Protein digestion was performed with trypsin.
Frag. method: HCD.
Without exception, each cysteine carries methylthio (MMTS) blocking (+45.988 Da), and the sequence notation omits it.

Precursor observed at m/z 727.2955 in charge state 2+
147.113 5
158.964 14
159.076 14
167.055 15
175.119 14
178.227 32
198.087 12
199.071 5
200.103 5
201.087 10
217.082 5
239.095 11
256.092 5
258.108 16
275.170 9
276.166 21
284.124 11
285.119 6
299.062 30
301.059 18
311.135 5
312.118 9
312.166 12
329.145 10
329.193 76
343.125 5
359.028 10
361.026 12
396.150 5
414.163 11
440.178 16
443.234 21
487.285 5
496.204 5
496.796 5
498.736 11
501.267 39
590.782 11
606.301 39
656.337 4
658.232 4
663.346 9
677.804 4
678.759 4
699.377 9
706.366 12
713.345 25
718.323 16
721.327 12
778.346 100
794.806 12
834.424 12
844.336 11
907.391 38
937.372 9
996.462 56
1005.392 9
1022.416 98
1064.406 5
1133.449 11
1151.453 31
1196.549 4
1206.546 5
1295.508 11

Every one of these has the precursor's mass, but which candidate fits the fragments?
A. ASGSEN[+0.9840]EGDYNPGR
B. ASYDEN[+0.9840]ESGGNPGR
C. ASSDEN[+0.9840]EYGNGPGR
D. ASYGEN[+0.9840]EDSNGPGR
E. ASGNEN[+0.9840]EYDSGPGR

It's A: ASGSEN[+0.9840]EGDYNPGR. b and y ions with a match: 11 for A, 5 for B, 4 for C, 4 for D and 4 for E.

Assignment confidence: near certain
Identified fragments: 175.12 y(1) +R, 329.19 y(3) +PG, 443.23 y(4) +N, 606.30 y(5) +Y, 721.33 y(6) +D, 778.35 y(7) +G, 907.39 y(8) +E, 1022.42 y(9) +N[+0.9840], 1151.45 y(10) +E, 1295.51 y(12) +GS, 159.08 b(2) +AS, 312.17 y(3)-NH3, 1005.39 y(9)-NH3, 1133.45 y(10)-H2O, 198.09 b(3)-H2O, 285.12 b(4)-H2O, 414.16 b(5)-H2O, 658.23 b(7)-H2O, 199.07 internal-SE-H2O, 217.08 internal-SE